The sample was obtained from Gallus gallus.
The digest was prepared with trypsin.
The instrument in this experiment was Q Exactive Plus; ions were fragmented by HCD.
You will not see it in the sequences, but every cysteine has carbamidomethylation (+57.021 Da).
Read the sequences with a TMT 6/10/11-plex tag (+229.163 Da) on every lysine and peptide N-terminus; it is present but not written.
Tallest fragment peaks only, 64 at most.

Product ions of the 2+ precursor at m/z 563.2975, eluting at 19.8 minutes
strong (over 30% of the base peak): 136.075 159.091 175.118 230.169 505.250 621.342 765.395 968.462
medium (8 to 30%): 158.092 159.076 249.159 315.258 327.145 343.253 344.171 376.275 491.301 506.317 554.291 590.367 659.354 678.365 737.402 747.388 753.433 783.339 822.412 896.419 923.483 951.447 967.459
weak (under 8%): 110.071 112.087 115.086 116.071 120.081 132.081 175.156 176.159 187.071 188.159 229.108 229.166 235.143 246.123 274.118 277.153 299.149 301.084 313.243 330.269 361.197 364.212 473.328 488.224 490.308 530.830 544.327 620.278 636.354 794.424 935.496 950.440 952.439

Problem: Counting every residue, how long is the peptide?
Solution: Length: 7 residues.

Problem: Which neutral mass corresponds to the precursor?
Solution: 1124.580 Da, from (m/z − 1.00728) × 2.

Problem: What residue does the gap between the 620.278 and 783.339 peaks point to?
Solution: With a residue mass of 163.063, tyrosine (Y) matches the gap of 163.061.

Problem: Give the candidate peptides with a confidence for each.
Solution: LYDGSWR
Confidence: 99%

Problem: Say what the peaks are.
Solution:
175.118  y(1) +R
361.197  y(2) +W
505.250  y(4) +GS
620.278  y(5) +D
783.339  y(6) +Y
343.253  b(1) +L
506.317  b(2) +Y
621.342  b(3) +D
678.365  b(4) +G
765.395  b(5) +S
158.092  y(1)-NH3
344.171  y(2)-NH3
488.224  y(4)-NH3
747.388  b(5)-H2O
315.258  a(1)
737.402  a(5)
554.291  prec-H2O++
246.123  int SW-CO
274.118  int SW
112.087  R-NH3 immonium
136.075  Y immonium
159.091  W immonium
230.169  cleaved tag

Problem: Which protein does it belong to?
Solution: Calpain-1 catalytic subunit (O42133), residues 370 to 376 (other genes whose proteins hold it: 1).

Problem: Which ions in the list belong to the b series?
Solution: b1, b2, b3, b4 and b5.

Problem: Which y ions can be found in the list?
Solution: y1, y2, y4, y5 and y6.